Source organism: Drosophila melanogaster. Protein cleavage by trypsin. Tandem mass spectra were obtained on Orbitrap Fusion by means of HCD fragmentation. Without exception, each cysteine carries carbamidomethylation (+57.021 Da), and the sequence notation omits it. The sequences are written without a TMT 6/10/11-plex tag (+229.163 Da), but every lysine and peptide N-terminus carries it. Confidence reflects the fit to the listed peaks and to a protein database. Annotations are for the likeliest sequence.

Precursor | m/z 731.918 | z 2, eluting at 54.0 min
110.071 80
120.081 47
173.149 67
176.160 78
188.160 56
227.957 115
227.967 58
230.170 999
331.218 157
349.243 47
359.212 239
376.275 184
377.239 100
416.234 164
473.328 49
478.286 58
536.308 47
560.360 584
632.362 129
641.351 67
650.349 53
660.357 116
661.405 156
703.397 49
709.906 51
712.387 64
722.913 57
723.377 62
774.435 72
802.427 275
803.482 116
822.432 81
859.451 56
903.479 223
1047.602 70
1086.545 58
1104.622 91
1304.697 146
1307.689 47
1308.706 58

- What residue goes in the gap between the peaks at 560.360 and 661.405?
  The gap equals 101.045 and corresponds to threonine (T), which has a residue mass of 101.048.

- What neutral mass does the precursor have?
  1461.821 Da, where the mass equals 2 times (m/z − 1.00728).

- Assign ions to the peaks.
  [(376.275, "y1 +K"), (560.360, "y3 +PS"), (661.405, "y4 +T"), (803.482, "y6 +AA"), (1047.602, "y8 +PF"), (1104.622, "y9 +G"), (359.212, "b1 +E"), (416.234, "b2 +G"), (660.357, "b4 +PF"), (802.427, "b6 +AA"), (903.479, "b7 +T"), (331.218, "a1"), (632.362, "a4"), (774.435, "a6"), (722.913, "parent-H2O²⁺"), (120.081, "imm F"), (230.170, "intact tag")]

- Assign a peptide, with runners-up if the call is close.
  EGPFAATPSK
How sure: secure

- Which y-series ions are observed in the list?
  y1, y3, y4, y6, y8 and y9.